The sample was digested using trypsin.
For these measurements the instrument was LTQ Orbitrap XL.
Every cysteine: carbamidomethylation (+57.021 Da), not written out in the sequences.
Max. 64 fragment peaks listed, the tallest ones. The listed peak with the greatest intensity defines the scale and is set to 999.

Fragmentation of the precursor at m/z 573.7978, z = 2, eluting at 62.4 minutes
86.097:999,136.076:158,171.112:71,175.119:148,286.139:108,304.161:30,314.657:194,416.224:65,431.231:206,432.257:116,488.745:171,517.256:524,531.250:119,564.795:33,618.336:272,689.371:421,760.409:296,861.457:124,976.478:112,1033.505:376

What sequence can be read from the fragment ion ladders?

Precursor neutral mass is 1145.581 Da (m/z 573.7978, charge state 2+).

y-ion series, C-terminus onward, starting at 19.018 (water plus a proton):
y1 175.119: +156.101 = R
y2 304.161: +129.042 = E
y3 432.257: +128.096 = K
y4 618.336: +186.079 = W
y5 689.371: +71.035 = A
y6 760.409: +71.038 = A
y7 861.457: +101.048 = T
y8 976.478: +115.021 = D
y9 1033.505: +57.027 = G
Remainder from the last y ion to MH+: 113.08 = L/I

Take a proton (1.007) as the start and read the b series from the N-terminus:
b2 171.112: +170.105 = a gap (could be A + V, or G + L/I, in either order)
b3 286.139: +115.027 = D

This spectrum was matched to IGDTAAWKER, which has a computed mass of 1145.583 Da. The ladders do not distinguish L from I.

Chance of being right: 0.99
Assignments:
immonium L/I	86.097
b(2)	171.112
y(1)	175.119
b(3)	286.139
y(2)	304.161
y(7) 2+	431.231
y(3)	432.257
y(8) 2+	488.745
y(9) 2+	517.256
precursor-H2O 2+	564.795
y(4)	618.336
y(5)	689.371
y(6)	760.409
y(7)	861.457
y(8)	976.478
y(9)	1033.505